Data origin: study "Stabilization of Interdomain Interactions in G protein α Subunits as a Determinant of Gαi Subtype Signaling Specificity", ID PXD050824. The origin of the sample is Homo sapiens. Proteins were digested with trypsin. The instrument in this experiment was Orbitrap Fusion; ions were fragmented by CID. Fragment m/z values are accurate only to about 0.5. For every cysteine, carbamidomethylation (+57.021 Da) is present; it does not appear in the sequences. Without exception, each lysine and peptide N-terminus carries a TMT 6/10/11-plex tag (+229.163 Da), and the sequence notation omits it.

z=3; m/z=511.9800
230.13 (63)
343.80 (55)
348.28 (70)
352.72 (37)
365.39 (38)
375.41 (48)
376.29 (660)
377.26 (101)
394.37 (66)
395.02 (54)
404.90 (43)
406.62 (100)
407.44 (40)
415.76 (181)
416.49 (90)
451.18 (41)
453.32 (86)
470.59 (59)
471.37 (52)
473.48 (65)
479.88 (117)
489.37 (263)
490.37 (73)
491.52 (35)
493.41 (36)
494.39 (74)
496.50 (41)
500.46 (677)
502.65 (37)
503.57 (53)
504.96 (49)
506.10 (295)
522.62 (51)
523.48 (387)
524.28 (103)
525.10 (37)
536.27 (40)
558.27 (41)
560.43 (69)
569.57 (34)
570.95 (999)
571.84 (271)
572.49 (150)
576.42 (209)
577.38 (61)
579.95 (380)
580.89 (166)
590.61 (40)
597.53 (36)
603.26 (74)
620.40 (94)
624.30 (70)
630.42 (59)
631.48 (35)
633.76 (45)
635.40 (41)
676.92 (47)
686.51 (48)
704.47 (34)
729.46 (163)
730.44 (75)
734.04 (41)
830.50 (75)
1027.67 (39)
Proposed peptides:
* GLTEVTQSLK, probability 99%
Elemental formula: C62[13C]8H122N14[15N]2O21; Error: +0.1 ppm; Matched intensity: 54%; Bond coverage: 6 of 9; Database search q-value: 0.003; Taxon: Homo sapiens; Neutral mass: 1532.918 Da; Order not shown by the fragments: G1-E4
Peak assignments: b9-H2O++ (570.95); y1 (376.29); b8++ (523.48); b9++ (579.95); p-H2O+++ (506.10); y2 (489.37); y3 (576.42); b6++ (415.76); b5 (729.46); b7++ (479.88); y1 iso1 (377.26); b5 iso1 (730.44); b6 (830.50); y2 iso1 (490.37); y3 iso1 (577.38); b4 (630.42); y4-H2O (686.51); y4 (704.47)